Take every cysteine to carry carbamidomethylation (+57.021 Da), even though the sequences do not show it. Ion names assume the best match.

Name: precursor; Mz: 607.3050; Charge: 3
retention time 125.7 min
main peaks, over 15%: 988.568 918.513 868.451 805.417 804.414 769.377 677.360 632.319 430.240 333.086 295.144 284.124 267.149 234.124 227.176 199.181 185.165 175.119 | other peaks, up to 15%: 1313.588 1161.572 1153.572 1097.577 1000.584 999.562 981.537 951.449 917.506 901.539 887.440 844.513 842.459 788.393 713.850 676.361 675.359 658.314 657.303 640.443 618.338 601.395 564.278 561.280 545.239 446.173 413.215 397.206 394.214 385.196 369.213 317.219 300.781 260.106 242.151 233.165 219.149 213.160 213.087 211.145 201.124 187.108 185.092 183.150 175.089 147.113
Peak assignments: y1 (175.119) | y4 (430.240) | y5 (561.280) | y6 (632.319) | y7 (769.377) | y7++ (385.196) | y8 (868.451) | y9 (981.537) | y11 (1153.572) | y12 (1313.588) | y12++ (657.303) | y13++ (713.850) | b2 (295.144) | b3 (394.214) | y4-NH3 (413.215) | a2 (267.149) | internal CGD (333.086) | internal LCGD (446.173)
Best hit: FFVLCGDLVHAMPGTR [confident]
Modified residues: only the fixed ones
Molecular formula: C82H126N22O21S2
Explained intensity: 42%
Backbone bonds with an ion: 11 of 15
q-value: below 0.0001
Protein match: Serine/threonine-protein phosphatase CPPED1 (Cpped1, Q66H71)
Measured neutral mass: 1818.893 Da
Order not fixed by the main ion series: G6-D7, P13-T15

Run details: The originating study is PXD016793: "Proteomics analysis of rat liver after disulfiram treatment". Sample origin: Rattus norvegicus. The sample was digested using trypsin. Instrument: Q Exactive (fragmentation by HCD).